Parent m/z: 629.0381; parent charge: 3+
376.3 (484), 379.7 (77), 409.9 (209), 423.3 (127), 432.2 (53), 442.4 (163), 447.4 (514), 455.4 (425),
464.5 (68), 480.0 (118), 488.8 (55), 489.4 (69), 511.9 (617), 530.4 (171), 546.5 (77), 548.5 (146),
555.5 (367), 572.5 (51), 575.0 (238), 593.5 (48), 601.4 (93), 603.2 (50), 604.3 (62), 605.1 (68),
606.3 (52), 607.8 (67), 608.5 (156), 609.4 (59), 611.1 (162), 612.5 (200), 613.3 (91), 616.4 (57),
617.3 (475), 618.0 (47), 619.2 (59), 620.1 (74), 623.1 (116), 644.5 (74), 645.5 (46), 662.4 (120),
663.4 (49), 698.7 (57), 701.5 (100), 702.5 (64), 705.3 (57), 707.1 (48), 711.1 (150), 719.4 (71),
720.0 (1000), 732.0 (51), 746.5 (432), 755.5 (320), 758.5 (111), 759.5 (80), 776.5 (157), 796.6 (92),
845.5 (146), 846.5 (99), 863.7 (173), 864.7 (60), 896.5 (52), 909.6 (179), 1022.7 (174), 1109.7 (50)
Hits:
#1 [TMT6plex]-VLPPC[Carbamidomethyl]IISGGNTAK[TMT6plex] (confident)
Modifications: a TMT 6/10/11-plex tag on the N-terminus, carbamidomethylation on C5 and a TMT 6/10/11-plex tag on K14; Elemental formula: C78[13C]8H147N19[15N]2O23S; Mass error: +0.9 ppm; Protein's organism: Homo sapiens; Observed mass: 1884.092 Da
What each peak is: 720.0 -> b12²⁺, 511.9 -> b7²⁺, 447.4 -> y2, 376.3 -> y1, 746.5 -> b13-H2O²⁺, 455.4 -> b6²⁺, 555.5 -> b8²⁺, 755.5 -> b13²⁺, 575.0 -> b9-H2O²⁺, 612.5 -> b10²⁺, 909.6 -> b6, 1022.7 -> b7, 863.7 -> y7, 530.4 -> y3-H2O, 442.4 -> b2, 776.5 -> y6, 608.5 -> a4, 711.1 -> b12-H2O²⁺, 845.5 -> y7-H2O, 548.5 -> y3, 423.3 -> y7-H2O²⁺, 662.4 -> y4, 480.0 -> y8-H2O²⁺, 623.1 -> prec-H2O³⁺, 758.5 -> y6-H2O, 701.5 -> y5-H2O, 846.5 -> y7-H2O iso1, 796.6 -> b5, 644.5 -> y4-H2O, 719.4 -> y5, 864.7 -> y7 iso1, 488.8 -> y8²⁺, 432.2 -> y7²⁺, 1109.7 -> b8, 663.4 -> y4 iso1

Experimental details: The sample is from Homo sapiens. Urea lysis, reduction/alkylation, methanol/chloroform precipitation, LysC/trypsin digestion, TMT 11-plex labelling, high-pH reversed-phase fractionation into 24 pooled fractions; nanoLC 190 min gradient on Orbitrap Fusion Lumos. Recorded for this sample: run type: fraction series; strain: Jurkat; material: cells; health: T-cell acute lymphoblastic leukemia cell line; time: 4 hours; tmt channels: vehicle (DMSO) x3, ALV1 1 µM, ALV2 1 µM; fraction: 21. The protein sample was treated with trypsin for digestion. MS2 spectra: CID, acquired on Orbitrap Fusion Lumos. MS2 resolution: low (0.5 m/z tolerance).